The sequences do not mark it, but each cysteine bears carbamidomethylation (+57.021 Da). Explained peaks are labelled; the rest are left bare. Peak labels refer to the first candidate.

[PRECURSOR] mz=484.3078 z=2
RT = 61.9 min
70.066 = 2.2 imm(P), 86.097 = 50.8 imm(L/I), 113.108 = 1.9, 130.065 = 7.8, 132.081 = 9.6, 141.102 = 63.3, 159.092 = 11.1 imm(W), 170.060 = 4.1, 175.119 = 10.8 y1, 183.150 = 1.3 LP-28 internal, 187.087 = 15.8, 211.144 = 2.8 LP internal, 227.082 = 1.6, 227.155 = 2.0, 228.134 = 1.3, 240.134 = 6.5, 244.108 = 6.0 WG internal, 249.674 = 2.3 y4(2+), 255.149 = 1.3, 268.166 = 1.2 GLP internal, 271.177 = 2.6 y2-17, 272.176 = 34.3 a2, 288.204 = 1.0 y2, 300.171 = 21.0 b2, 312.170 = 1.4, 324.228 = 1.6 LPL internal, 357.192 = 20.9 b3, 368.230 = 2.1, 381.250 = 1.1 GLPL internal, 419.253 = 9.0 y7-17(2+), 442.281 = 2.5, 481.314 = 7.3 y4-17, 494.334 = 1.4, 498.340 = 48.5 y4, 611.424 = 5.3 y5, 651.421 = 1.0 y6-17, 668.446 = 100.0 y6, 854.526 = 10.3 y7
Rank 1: LWGLPLLR, probability 0.99
Mods: none
Chemical formula: C48H78N12O9
Calculated mass: 966.6015 Da
Explained intensity: 74%
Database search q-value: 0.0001
Source protein: Uncharacterized AAA domain-containing protein ycf46 (slr0374, Q55589)
Precursor neutral mass: 966.601 Da

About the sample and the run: Sample organism: Synechocystis sp. PCC 6803 substr. GT-I. Recorded for this sample: strain: PCC 6803 substrain GT-I; material: cells; medium: BG-11; setting: turbidostat photobioreactor, artificial day-night light regime, 7% CO2. The proteins were cleaved with trypsin. MS instrument: Q Exactive HF | fragmentation: HCD.